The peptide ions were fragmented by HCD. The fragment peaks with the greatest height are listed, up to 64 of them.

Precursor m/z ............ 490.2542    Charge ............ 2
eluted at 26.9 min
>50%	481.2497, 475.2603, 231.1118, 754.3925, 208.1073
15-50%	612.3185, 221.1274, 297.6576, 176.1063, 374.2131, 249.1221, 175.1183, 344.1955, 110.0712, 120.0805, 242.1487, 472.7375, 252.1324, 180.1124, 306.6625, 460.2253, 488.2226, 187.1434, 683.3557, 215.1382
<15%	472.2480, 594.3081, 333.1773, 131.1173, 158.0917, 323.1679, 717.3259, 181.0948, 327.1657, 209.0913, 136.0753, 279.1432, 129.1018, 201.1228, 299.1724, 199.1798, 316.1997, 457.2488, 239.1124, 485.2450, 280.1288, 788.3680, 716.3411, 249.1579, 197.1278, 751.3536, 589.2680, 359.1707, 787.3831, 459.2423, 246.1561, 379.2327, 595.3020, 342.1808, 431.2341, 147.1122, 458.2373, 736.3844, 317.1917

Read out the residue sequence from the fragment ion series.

The uncharged mass of the precursor at m/z 490.2542 (2+) is 978.494 Da.

y ladder (C-terminus first), start = water + proton (19.018):
y1 175.1183: +156.1005 = R
y2 246.1561: +71.0378 = A
y3 317.1917: +71.0356 = A
y4 374.2131: +57.0214 = G
y5 475.2603: +101.0472 = T
y6 612.3185: +137.0582 = H
y7 683.3557: +71.0372 = A
y8 754.3925: +71.0368 = A
Spacing between the final y ion and MH+: 225.11 = a gap that may be P + Q (this step gives no order)

Putting the steps together: <225.11>AAHTGAAR. This is not a full sequence.

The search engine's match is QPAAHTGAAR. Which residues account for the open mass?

QP weighs 225.111, for the gap of 225.11.
Calculated mass 978.500 Da; observed 978.494 Da.

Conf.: 99%
Peak identities: 481.2497 -> p-H2O 2+ | 475.2603 -> y5 | 754.3925 -> y8 | 208.1073 -> b2-H2O | 612.3185 -> y6 | 297.6576 -> y6-H2O 2+ | 374.2131 -> y4 | 175.1183 -> y1 | 110.0712 -> Imm-H | 306.6625 -> y6 2+ | 488.2226 -> b5-NH3 | 683.3557 -> y7 | 594.3081 -> y6-H2O | 333.1773 -> y7-H2O 2+ | 158.0917 -> y1-NH3 | 717.3259 -> b8-NH3 | 209.0913 -> b2-NH3 | 279.1432 -> b3-H2O | 457.2488 -> y5-H2O | 239.1124 -> internal-HT | 280.1288 -> b3-NH3 | 788.3680 -> b9-NH3 | 716.3411 -> b8-H2O | 589.2680 -> b6-NH3 | 359.1707 -> b8-NH3 2+ | 787.3831 -> b9-H2O | 246.1561 -> y2 | 342.1808 -> y7 2+ | 458.2373 -> y5-NH3 | 736.3844 -> y8-H2O | 317.1917 -> y3